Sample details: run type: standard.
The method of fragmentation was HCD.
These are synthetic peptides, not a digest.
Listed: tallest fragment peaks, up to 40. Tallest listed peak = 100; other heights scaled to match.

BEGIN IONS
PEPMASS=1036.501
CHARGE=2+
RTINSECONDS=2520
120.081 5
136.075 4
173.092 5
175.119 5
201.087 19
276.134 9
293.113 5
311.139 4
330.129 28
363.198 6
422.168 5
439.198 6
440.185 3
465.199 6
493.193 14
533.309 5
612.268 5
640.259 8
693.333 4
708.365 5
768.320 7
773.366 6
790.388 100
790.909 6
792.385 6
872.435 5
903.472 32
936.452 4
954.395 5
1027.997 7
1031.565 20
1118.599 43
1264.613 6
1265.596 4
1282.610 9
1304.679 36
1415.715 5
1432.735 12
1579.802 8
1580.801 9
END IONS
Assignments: 790.388 = y7, 1118.599 = y10, 1304.679 = y11, 903.472 = y8, 330.129 = b3, 1031.565 = y9, 201.087 = b2, 493.193 = b4, 1432.735 = y12, 276.134 = int(FQ), 1282.610 = b10, 1580.801 = y13+i, 640.259 = b5, 1579.802 = y13, 768.320 = b6, 465.199 = a4, 773.366 = y7-NH3, 439.198 = int(YFQ), 363.198 = y3, 954.395 = b7, 612.268 = a5, 1415.715 = y12-NH3, 120.081 = imm F, 175.119 = y1, 293.113 = int(EY), 173.092 = a2, 936.452 = y15(2+), 693.333 = y6, 311.139 = int(YF), 136.075 = imm Y
Rank 1: AEEYFQWSKLPC(+57.02)GITSR
Confidence: 0.99
Runners-up: none in contention
Modifications: carbamidomethylation on C12
Matched intensity: 89%
Backbone bonds with an ion: 12 of 16
Order taken from the database: A1-E2, C12-I14, T15-S16